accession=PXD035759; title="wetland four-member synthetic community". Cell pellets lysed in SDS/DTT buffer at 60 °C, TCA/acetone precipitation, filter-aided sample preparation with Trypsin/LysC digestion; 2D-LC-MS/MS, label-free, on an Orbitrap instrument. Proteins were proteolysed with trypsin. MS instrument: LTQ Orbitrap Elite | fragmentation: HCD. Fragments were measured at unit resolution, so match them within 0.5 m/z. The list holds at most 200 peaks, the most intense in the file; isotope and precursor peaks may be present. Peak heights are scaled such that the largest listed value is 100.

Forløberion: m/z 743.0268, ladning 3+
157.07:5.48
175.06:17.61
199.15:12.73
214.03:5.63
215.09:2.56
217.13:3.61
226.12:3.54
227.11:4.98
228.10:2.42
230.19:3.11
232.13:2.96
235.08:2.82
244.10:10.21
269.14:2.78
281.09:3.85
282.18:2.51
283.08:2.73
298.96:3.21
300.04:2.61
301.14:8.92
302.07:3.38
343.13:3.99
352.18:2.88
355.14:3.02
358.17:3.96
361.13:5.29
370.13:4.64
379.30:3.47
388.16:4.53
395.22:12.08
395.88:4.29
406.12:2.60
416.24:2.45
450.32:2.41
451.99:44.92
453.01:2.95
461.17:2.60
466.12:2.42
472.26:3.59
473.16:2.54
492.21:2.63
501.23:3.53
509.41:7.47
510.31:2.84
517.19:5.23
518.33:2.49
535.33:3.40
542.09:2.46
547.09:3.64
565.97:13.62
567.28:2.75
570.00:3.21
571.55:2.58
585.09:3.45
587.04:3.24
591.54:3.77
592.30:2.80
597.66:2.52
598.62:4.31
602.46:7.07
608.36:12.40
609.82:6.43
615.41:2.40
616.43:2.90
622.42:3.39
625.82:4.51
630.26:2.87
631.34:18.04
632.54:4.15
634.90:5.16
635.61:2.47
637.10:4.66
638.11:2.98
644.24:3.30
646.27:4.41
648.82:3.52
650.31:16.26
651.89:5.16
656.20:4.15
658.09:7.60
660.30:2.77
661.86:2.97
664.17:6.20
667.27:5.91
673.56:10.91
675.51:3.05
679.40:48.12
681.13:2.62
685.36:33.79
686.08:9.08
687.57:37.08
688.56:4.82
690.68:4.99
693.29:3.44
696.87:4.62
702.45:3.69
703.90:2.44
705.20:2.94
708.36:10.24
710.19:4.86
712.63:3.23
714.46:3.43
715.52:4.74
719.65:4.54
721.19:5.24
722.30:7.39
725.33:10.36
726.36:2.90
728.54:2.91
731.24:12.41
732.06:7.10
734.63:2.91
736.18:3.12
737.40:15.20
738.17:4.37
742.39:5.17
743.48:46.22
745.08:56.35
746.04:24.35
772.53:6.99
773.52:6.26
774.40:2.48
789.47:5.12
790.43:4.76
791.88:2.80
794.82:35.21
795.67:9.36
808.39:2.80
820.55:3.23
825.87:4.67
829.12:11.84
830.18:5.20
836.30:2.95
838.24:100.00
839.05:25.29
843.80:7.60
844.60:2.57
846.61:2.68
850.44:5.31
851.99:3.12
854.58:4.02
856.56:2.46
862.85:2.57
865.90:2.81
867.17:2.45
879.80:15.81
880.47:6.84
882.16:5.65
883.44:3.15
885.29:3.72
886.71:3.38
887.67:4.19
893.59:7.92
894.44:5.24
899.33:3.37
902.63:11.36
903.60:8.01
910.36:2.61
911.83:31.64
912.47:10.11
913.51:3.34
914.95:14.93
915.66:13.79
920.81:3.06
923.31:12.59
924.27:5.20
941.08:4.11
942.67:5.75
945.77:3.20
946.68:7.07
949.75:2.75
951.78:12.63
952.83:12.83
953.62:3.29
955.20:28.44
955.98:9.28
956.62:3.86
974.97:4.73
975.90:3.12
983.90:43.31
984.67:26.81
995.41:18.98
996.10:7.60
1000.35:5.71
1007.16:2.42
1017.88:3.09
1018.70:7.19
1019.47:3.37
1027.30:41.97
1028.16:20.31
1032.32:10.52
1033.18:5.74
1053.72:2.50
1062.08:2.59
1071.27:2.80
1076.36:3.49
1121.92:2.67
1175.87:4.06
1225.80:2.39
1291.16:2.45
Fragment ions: 789.47 is y(6), 395.22 is y(6) 2+, 902.63 is y(7) +I, 451.99 is y(7) 2+, 565.97 is y(9) 2+ +LD, 687.57 is y(11) 2+ +NE, 745.08 is y(12) 2+ +D, 794.82 is y(13) 2+ +V, 838.24 is y(14) 2+ +S, 911.83 is y(15) 2+ +M[Oxidation], 608.36 is y(15) 3+, 955.20 is y(16) 2+ +S, 983.90 is y(17) 2+ +G, 685.36 is y(18) 3+ +S, 406.12 is b(5), 829.12 is y(14)-H2O 2+, 244.10 is b(3)-H2O, 301.14 is b(4)-H2O, 175.06 is y(1) or b(2), 1027.30 is y(18) 2+ or b(19) 2+, 737.40 is p-H2O 3+, 903.60 is y(7) 13C
Best candidate: SSSGSM[Oxidation]SVDNELDIPTFLRR - 99%
PTMs: oxidation on M6 | Formula: C92H151N27O35S | Monoisotopic mass: 2226.0587 Da | Bond coverage: 11 of 19 | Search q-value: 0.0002 | Source protein: Cell division protein FtsZ (ftsZ, B8I3X7) | Residues: 357-376 | Organism: Ruminiclostridium cellulolyticum | Precursor neutral mass: 2226.059 Da